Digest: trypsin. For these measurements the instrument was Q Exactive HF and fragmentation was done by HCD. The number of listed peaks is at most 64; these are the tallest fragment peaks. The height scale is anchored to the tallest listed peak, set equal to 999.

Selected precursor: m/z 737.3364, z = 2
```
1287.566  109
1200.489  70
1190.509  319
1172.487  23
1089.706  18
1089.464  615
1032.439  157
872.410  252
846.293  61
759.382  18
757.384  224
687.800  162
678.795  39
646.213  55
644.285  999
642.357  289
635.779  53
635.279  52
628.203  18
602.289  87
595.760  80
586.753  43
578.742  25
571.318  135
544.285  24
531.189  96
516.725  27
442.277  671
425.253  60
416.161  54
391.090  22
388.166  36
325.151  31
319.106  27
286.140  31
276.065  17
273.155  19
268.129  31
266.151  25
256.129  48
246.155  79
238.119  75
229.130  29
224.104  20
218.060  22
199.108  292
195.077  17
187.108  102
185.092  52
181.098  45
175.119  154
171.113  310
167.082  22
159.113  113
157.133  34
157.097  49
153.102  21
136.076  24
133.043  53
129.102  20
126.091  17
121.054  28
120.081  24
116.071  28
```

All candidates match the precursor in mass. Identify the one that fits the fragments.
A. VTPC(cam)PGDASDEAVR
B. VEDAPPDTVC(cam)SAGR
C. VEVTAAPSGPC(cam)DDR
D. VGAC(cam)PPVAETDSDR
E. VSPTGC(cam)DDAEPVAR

(E)
Matched b and y fragment ions: 3 for A, 2 for B, 3 for C, 4 for D and 16 for E.

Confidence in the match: high, 99%
Fragment matches:
y12^2+: 644.285
y4: 442.277
y10: 1089.464
y11: 1190.509
internal VA: 171.113
internal PT: 199.108
y6: 642.357
y8: 872.410
y7: 757.384
y13^2+: 687.800
y9: 1032.439
y1: 175.119
y5: 571.318
a2: 159.113
y12: 1287.566
b2: 187.108
internal PTGC(cam)D: 531.189
y11^2+: 595.760
y2: 246.155
internal PTG-H2O: 238.119
y4-NH3: 425.253
internal PTGC(cam)DD: 646.213
internal PTGC(cam): 416.161
imm. C(cam): 133.043
y12-H2O^2+ M+1: 635.779
internal SP: 185.092
y12-H2O^2+: 635.279
internal SP-CO: 157.097
internal PTG: 256.129
internal PT-H2O: 181.098
y11-H2O^2+: 586.753
y13-H2O^2+: 678.795
internal SPT: 286.140
internal SPT-H2O: 268.129
y2-NH3: 229.130
internal TGC(cam): 319.106
y9^2+: 516.725
b3-H2O: 266.151
internal SP-H2O: 167.082
internal C(cam)DD: 391.090
internal GC(cam): 218.060
internal C(cam)D: 276.065